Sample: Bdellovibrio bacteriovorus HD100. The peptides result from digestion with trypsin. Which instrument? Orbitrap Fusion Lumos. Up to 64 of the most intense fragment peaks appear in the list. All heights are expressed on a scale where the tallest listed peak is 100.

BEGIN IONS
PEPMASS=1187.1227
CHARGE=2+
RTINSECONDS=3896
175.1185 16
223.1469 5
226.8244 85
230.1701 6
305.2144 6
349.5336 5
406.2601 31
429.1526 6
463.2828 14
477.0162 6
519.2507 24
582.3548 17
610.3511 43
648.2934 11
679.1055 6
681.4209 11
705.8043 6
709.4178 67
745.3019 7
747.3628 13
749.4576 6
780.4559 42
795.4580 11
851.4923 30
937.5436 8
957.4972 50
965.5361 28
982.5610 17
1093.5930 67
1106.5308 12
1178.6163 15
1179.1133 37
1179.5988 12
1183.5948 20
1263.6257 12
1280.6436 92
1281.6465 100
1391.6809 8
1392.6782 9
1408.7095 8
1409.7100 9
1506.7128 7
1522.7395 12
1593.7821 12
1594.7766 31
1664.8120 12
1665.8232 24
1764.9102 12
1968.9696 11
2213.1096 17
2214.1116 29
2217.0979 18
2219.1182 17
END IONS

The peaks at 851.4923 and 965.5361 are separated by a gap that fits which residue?
Spacing 114.0438 -> asparagine (N), residue mass 114.0429.

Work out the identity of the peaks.
y1	175.1185
y5	519.2507
y6	648.2934
y7	747.3628
y9	957.4972
y11	1183.5948
y12	1280.6436
y13	1408.7095
y14	1522.7395
y15	1593.7821
y16	1664.8120
b1	406.2601
b2	463.2828
b3	610.3511
b4	709.4178
b5	780.4559
b6	851.4923
b7	965.5361
b8	1093.5930
y12-17	1263.6257
y13-17	1391.6809
a3	582.3548
a4	681.4209
a7	937.5436
p-17^2	1178.6163
whole tag	305.2144
p-17^2 M+1	1179.1133
y12 M+1	1281.6465
y13-17 M+1	1392.6782
y13 M+1	1409.7100
y16 M+1	1665.8232

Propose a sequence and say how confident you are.
(+304.21)-TGFVAANQPPEPIVETGADR
Probability: 0.99